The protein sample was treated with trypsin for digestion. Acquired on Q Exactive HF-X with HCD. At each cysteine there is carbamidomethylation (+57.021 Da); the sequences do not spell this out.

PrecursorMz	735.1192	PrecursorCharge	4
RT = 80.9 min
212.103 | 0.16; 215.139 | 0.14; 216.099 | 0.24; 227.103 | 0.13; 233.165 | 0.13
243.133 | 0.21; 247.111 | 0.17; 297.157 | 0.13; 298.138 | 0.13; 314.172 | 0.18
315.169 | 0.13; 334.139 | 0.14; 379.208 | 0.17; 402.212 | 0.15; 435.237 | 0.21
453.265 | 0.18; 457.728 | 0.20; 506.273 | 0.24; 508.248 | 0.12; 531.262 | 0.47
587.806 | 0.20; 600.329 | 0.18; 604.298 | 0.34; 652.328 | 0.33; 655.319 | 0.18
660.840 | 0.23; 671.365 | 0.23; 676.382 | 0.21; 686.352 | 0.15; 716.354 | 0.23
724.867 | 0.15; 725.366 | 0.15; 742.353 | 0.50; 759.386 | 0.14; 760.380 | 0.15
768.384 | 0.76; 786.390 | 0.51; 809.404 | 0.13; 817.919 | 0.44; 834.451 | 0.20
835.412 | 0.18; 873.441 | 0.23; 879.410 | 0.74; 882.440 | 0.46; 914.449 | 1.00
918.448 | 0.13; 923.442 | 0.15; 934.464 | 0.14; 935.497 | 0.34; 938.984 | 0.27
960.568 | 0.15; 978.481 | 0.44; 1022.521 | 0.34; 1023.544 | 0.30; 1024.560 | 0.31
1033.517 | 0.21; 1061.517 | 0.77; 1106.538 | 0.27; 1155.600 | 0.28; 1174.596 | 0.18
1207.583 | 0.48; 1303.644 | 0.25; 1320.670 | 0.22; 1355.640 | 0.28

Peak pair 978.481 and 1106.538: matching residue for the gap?
The gap amounts to 128.057; the matching residue is glutamine (Q) at residue mass 128.059.

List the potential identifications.
RPAQFADQFLEVSQLTQVHSFEGFR (0.99)

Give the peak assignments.
215.139: int(LT)
216.099: int(SQ)
243.133: int(LE)
297.157: int(PAQ)
315.169: int(VSQ)
334.139: int(FAD)
379.208: y(3)
457.728: b(8)(2+)
508.248: y(4)
531.262: b(9)(2+)
587.806: b(10)(2+)
600.329: b(5)
604.298: y(10)(2+)
652.328: b(11)(2+)
655.319: y(5)
660.840: y(11)(2+)
671.365: b(6)
716.354: y(12)-NH3(2+)
724.867: y(12)(2+)
725.366: y(12)(2+)+i
742.353: y(6)
759.386: y(13)-H2O(2+)
768.384: y(13)(2+)
786.390: b(7)
809.404: b(14)(2+)
817.919: y(14)(2+)
873.441: y(15)-H2O(2+)
879.410: y(7)
882.440: y(15)(2+)
914.449: b(8)
938.984: y(16)(2+)
978.481: y(8)
1033.517: a(9)
1061.517: b(9)
1106.538: y(9)
1174.596: b(10)
1207.583: y(10)
1303.644: b(11)
1320.670: y(11)

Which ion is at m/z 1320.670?
m/z 1320.670: y(11), the last 11 residues (LTQVHSFEGFR), charge 1+.

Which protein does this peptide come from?
Mitochondrial TOM complex subunit, Tom40 homolog (Tom40, D7G486), residues 169 to 193.

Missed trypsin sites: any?
There are none.